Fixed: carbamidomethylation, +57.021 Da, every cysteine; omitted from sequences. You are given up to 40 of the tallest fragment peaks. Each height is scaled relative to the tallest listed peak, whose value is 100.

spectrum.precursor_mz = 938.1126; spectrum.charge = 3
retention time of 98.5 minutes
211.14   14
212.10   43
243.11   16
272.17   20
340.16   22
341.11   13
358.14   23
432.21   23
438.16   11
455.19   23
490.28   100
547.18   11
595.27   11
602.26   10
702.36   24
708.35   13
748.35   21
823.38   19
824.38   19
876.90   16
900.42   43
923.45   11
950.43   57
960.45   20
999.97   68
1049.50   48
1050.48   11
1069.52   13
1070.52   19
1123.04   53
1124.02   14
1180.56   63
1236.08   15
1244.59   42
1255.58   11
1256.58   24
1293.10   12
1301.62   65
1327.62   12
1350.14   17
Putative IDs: {"IPNQDFVVFQEYRTDEEPDAPFR": "high, 98%"}
PTMs: none; Formula: C127H182N32O41; Intensity explained: 75%; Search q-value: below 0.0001; Species: Bombyx mori
Annotated peaks: 490.28: y4; 702.36: y6; 960.45: y8; 748.35: y12²⁺; 876.90: y14²⁺; 950.43: y15²⁺; 999.97: y16²⁺; 1049.50: y17²⁺; 1123.04: y18²⁺; 1180.56: y19²⁺; 1244.59: y20²⁺; 1301.62: y21²⁺; 1350.14: y22²⁺; 900.42: y22³⁺; 211.14: b2; 1236.08: y20-NH3²⁺; 1293.10: y21-NH3²⁺; 212.10: int(PN); 243.11: int(NQ); 340.16: int(PNQ); 358.14: int(NQD); 455.19: int(PNQD)

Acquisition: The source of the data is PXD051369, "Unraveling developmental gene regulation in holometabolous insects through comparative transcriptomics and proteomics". The analysed material came from Bombyx mori. Experimental condition: material: whole animal; time: pupa, day 3 post-pupation; stage: pupa. The digestion used trypsin. Data were collected with HCD fragmentation on Orbitrap Exploris 480.